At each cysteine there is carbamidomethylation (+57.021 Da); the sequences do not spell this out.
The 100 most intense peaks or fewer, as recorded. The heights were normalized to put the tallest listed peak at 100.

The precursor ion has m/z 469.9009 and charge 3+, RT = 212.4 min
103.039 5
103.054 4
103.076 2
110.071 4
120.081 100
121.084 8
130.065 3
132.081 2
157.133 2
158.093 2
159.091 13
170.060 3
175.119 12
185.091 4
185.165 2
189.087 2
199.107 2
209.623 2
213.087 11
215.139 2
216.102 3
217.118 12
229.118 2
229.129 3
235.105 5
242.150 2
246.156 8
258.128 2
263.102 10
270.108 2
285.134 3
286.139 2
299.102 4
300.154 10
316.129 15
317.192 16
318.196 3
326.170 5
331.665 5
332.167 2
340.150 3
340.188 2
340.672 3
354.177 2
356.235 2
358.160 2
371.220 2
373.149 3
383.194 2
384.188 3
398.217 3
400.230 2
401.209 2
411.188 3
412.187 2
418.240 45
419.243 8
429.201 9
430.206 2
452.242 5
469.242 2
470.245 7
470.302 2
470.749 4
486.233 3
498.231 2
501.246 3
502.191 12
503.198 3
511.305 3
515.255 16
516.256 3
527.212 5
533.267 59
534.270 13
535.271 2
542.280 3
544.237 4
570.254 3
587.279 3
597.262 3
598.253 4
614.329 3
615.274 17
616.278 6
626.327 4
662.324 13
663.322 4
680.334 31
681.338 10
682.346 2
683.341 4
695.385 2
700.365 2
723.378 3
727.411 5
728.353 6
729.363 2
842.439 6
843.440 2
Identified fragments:
- imm F, 120.081
- y5, 533.267
- y4, 418.240
- y6, 680.334
- b5, 615.274
- y3, 317.192
- y5-H2O, 515.255
- b2, 316.129
- imm W, 159.091
- y5 isotope, 534.270
- y6-H2O, 662.324
- y1, 175.119
- y6 isotope, 681.338
- int FD, 263.102
- int IDA, 300.154
- y4 isotope, 419.243
- imm F isotope, 121.084
- y2, 246.156
- b5 isotope, 616.278
- b6, 728.353
- y6-H2O++, 331.665
- int FD-CO, 235.105
- b4, 544.237
- y6-H2O isotope, 663.322
- y5-H2O isotope, 516.256
- a5, 587.279
- y6++, 340.672
- b5-H2O, 597.262
- y2-NH3, 229.129
- y3 isotope, 318.196
- int EID-H2O, 340.150
- y1-NH3, 158.093
- a6, 700.365
- y5-H2O++, 258.128
- y4-H2O, 400.230
- int EID, 358.160
- y4++, 209.623
- y6-H2O++ isotope, 332.167
- y6 2nd isotope, 682.346
- y4-NH3, 401.209
- int ID, 229.118
- y5 2nd isotope, 535.271
- b6 isotope, 729.363
Sequence: WEIDALFDTAAR, probability 0.99
Chemical formula: C64H94N16O20; Monoisotopic mass: 1406.6830 Da; Precursor error: -1.5 ppm; Explained intensity: 70%; Measured neutral mass: 1406.681 Da; Order taken from the database: W1-E2, I3-D4

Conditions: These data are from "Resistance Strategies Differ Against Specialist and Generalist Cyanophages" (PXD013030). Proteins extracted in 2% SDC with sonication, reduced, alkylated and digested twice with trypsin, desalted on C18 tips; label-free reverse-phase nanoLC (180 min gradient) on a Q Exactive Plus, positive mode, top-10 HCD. The sample: organism: Synechococcus; treatment: uninfected. Cleaved with trypsin. For these spectra the fragmentation method was HCD.